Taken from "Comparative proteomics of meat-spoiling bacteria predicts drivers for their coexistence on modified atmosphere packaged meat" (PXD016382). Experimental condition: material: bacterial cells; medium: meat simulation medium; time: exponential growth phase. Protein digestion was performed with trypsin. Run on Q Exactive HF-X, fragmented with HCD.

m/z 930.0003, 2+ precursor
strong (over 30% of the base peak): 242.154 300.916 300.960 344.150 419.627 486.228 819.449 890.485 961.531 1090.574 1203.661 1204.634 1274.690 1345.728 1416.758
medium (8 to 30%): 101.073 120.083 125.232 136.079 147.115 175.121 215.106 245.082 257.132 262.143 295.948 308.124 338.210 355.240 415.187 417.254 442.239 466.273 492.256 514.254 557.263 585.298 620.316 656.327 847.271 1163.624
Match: VDEVAAAIEAAGMTIIER - confident
Formula: C79H135N21O28S; Theoretical neutral mass: 1857.9506 Da; Precursor mass error: +19.1 ppm; Explained intensity: 58%; Bonds covered: 12 of 17; Residues whose order the peaks leave open: V1-D2, G12-I15, I16-E17
Fragment annotation: 175.121 [y1 +R] | 417.254 [y3 +IE] | 819.449 [y7] | 890.485 [y8 +A] | 961.531 [y9 +A] | 1090.574 [y10 +E] | 1203.661 [y11 +I] | 1274.690 [y12 +A] | 1345.728 [y13 +A] | 1416.758 [y14 +A] | 215.106 [b2 +VD] | 344.150 [b3 +E] | 514.254 [b5 +VA] | 585.298 [b6 +A] | 656.327 [b7 +A] | 242.154 [internal-VAA] | 245.082 [internal-DE] | 415.187 [internal-DEVA]